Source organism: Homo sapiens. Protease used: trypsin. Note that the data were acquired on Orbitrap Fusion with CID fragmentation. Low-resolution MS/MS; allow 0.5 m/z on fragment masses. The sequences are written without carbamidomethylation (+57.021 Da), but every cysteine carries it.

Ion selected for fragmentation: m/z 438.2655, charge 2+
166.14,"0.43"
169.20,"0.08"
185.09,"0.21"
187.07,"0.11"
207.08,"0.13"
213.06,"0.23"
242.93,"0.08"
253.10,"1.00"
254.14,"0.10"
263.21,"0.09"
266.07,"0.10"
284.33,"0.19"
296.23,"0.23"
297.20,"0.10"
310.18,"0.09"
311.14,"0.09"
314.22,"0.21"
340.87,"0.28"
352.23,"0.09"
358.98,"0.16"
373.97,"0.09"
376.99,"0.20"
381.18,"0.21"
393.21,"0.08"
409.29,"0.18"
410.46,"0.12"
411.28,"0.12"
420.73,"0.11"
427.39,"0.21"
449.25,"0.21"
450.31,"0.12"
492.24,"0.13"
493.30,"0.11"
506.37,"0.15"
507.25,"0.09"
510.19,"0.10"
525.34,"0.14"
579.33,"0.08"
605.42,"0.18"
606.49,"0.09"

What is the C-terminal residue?
Phenylalanine (F)

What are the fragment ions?
166.14 y1, 185.09 a2, 213.06 b2, 253.10 y2, 296.23 b3-H2O, 314.22 b3, 352.23 y3, 409.29 b4-H2O, 427.39 b4, 449.25 y4, 506.37 b5-H2O, 605.42 b6-H2O, 606.49 b6-H2O isotope

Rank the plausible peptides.
LVTLPVSF 99%

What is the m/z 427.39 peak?
Identity of m/z 427.39: b4 - the first 4 residues (LVTL), charge 1+.

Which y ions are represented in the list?
y1, y2, y3 and y4.

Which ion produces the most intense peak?
You are looking at y2 at m/z 253.10, which corresponds to the last 2 residues (SF), charge 1+.